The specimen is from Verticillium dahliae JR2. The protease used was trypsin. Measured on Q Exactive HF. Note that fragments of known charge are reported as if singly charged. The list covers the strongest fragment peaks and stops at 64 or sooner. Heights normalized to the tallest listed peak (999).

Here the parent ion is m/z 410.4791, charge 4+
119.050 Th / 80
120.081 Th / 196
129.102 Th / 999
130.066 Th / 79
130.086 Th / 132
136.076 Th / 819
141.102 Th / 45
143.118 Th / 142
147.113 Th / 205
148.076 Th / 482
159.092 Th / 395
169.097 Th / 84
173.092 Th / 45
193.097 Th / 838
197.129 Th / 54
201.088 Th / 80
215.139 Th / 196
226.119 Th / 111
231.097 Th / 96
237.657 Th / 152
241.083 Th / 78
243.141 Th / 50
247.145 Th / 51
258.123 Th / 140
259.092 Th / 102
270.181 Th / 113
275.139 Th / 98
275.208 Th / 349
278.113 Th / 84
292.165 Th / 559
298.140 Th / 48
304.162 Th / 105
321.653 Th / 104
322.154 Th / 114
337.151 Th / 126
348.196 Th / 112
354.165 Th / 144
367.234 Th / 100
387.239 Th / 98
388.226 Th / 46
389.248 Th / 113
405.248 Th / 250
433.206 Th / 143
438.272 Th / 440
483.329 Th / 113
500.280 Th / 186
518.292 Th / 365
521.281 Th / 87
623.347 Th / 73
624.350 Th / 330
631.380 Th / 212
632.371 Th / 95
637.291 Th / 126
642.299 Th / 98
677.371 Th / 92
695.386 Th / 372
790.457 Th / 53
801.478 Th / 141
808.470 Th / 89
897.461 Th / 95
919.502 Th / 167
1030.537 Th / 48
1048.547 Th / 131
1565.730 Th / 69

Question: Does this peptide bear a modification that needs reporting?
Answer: No reportable modification.

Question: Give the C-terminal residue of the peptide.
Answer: Lysine, symbol K.

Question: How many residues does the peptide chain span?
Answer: 13 amino acid residues.

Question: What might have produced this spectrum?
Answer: YKLPAEELAWYKK
Conf.: confident

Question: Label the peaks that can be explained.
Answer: y1 147.113 | y2 275.208 | y3 438.272 | y4 624.350 | y5 695.386 | y5++ 348.196 | y6 808.470 | b2 292.165 | b3 405.248 | y1-H2O 129.102 | y1-NH3 130.086 | y4-NH3++ 304.162 | y7-H2O 919.502 | y8-H2O 1048.547 | b2-NH3 275.139 | b3-H2O 387.239 | b3-NH3 388.226 | b4-NH3++ 243.141 | internal-PA-CO 141.102 | internal-PA 169.097 | internal-AE-CO 173.092 | internal-AE 201.088 | internal-EE-CO 231.097 | internal-EE-H2O 241.083 | internal-AW 258.123 | internal-EE 259.092 | internal-PAE 298.140 | immonium Y 136.076 | immonium W 159.092

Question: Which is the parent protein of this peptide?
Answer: Uncharacterized protein (VDGE_08530, A0A366P737), residues 28 to 40; the same sequence is also encoded elsewhere (other genes: 1).

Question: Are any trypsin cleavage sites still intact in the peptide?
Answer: 2, after K2 and K12.

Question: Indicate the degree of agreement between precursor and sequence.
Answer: Calculated m/z: 410.4777; error: +3.4 ppm.